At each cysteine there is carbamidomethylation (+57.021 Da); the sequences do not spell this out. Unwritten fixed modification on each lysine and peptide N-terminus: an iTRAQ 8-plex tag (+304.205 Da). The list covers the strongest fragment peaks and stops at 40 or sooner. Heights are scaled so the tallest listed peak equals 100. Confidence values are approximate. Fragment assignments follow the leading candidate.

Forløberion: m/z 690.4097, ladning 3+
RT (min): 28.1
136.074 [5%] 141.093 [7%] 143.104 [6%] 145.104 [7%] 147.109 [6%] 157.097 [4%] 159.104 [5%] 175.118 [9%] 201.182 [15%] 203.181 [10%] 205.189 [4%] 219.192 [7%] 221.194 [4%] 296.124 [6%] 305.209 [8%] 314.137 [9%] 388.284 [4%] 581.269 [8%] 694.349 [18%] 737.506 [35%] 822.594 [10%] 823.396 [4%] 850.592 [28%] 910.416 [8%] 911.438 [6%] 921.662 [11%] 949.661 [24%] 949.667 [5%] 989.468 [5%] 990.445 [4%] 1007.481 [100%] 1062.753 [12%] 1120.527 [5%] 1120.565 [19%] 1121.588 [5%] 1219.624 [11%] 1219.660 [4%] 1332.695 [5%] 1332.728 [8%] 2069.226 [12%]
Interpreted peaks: 1007.481 = y9, 737.506 = b1, 850.592 = b2, 1120.565 = y10, 694.349 = y6, 2069.226 = p, 1062.753 = b4, 1219.624 = y11, 921.662 = a3, 822.594 = a2, 175.118 = y1, 314.137 = internal PSE, 1332.728 = y12, 910.416 = y8, 581.269 = y5, 296.124 = internal PSE-H2O, 949.667 = b3, 136.074 = Imm-Y, 989.468 = y9-H2O, 990.445 = y9-NH3, 823.396 = y7
Proposed peptide: KLVIPSELGYGER (very high, 99%)
Mods: only the fixed ones
Error: -3.3 ppm
Backbone bonds with an ion: 9 of 12
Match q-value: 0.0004
Protein: Peptidyl-prolyl cis-trans isomerase FKBP2 (Fkbp2, P45878)
Position in protein: 101-113
Species: Mus musculus
Order not fixed by the main ion series: G9-E12

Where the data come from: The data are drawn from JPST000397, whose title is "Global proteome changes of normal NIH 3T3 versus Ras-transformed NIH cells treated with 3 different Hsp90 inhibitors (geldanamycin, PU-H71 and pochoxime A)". organism=Mus musculus. Recorded for this sample: material: cultured fibroblast cells; time: 24 h treatment; medium: DMEM with 10% fetal bovine serum; mixed in run: normal NIH-3T3 and Ras-transformed NIH-3T3 cells treated with vehicle (DMSO), geldanamycin, PU-H71 or pochoxime A. Digestion protease: trypsin. Note that the instrument was TripleTOF 5600.